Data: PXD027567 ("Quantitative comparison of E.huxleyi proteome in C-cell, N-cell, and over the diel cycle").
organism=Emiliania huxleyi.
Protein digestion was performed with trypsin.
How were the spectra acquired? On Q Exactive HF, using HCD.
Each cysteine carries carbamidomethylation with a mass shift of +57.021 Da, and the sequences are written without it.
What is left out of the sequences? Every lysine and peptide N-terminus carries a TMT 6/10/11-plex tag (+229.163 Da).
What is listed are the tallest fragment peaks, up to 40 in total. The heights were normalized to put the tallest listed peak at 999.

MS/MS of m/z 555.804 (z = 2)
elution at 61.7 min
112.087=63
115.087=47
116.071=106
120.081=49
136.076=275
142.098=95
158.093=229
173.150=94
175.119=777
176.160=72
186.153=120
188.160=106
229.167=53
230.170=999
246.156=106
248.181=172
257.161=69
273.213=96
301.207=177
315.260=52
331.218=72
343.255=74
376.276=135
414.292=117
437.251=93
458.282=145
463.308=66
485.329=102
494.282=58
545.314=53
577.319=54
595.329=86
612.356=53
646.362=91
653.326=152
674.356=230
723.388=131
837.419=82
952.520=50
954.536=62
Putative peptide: LDSEYVR (99%)
Modified residues: only the fixed ones
Calculated mass: 1109.5920 Da
Explained intensity: 60%
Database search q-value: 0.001
Protein: Guanylate kinase-like domain-containing protein (EMIHUDRAFT_449943, R1F526)
Location: 123-129
Measured neutral mass: 1109.593 Da
Order taken from the database: none
Labelled peaks:
* 112.087 = Imm-R-NH3
* 136.076 = Imm-Y
* 158.093 = y1-NH3
* 175.119 = y1
* 230.170 = cleaved tag
* 257.161 = y2-NH3
* 315.260 = a1
* 343.255 = b1
* 437.251 = y3
* 458.282 = b2
* 545.314 = b3
* 646.362 = a4
* 653.326 = y5
* 674.356 = b4
* 837.419 = b5